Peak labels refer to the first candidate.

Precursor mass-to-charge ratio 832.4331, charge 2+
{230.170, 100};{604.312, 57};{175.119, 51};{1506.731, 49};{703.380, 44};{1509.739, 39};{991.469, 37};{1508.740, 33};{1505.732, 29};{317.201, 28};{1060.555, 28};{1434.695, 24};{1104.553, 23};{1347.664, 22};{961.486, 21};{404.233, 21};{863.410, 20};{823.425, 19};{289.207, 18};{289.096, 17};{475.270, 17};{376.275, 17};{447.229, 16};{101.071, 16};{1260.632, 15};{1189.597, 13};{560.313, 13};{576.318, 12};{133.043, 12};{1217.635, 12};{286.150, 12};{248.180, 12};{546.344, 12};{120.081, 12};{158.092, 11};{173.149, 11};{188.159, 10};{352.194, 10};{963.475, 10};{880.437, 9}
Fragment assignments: immonium Q = 101.071; immonium C(cam) = 133.043; y1-NH3 = 158.092; y1 = 175.119; cleaved tag = 230.170; y2-NH3 = 286.150; int. C[Carbamidomethyl]Q = 289.096; a1 = 289.207; b1 = 317.201; b2 = 404.233; y4 = 447.229; b3 = 475.270; y5 = 560.313; a4 = 576.318; b4 = 604.312; b5 = 703.380; precursor-H2O^2 = 823.425; b6 = 863.410; y8 = 961.486; a7 = 963.475; b7 = 991.469; y9 = 1060.555; b8 = 1104.553; y10 = 1189.597; b9 = 1217.635; y11 = 1260.632; y12 = 1347.664
Interpretation: [TMT6plex]-SSAEVC[Carbamidomethyl]QLLGSQR 0.99
Modifications: a TMT 6/10/11-plex tag on the N-terminus and carbamidomethylation on C6
Molecular formula: C65[13C]4H119N20[15N]O24S
Error: -2.7 ppm
Explained intensity: 72%
Cleavages seen: 10 of 12
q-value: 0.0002
Source protein: Protein HEG homolog 1 (Heg1, E9Q7X6)
Protein positions: 1112-1124
Protein's organism: Mus musculus
Measured neutral mass: 1662.852 Da

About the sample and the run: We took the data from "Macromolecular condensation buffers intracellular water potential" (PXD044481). Species: Mus musculus. Sample details: material: primary lung fibroblasts; tmt channels: control, hypoosmotic, hyperosmotic, low temperature, high temperature (duplicates) mixed in one run. Proteolytic enzyme: trypsin. These are HCD spectra acquired on Q Exactive.